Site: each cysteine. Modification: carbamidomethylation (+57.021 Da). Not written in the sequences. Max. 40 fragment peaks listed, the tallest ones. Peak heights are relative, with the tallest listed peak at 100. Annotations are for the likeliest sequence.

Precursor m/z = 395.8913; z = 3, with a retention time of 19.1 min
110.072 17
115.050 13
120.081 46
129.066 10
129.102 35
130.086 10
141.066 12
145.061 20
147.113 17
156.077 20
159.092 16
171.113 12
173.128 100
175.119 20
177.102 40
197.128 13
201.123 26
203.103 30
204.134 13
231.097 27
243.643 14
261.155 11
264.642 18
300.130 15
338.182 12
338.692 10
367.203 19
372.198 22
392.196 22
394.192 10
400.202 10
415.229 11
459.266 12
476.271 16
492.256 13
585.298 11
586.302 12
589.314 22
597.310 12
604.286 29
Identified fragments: y1-H2O (129.102), y1-NH3 (130.086), y1 (147.113), b3 (372.198), y4 (476.271), b5 (597.310)
Call: TRNPQITVEK
Posterior probability: 0.90
Molecular formula: C50H88N16O17; Backbone bonds with an ion: 4 of 9; Source protein: CUE1, KIS4 (A0A0F7SKU4); Protein positions: 73-82; Organism: Phaffia rhodozyma; Observed mass: 1184.652 Da

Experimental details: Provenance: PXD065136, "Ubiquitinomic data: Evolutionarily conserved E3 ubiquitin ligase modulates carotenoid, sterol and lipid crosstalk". Sample species: Phaffia rhodozyma. Sample details: strain: CBS 6938; material: cells; time: 12 h culture; extract: K-ε-GG ubiquitin remnant peptide enrichment. Digestion protease: trypsin. The peptide ions were fragmented by HCD; the mass spectrometer was Q Exactive HF-X.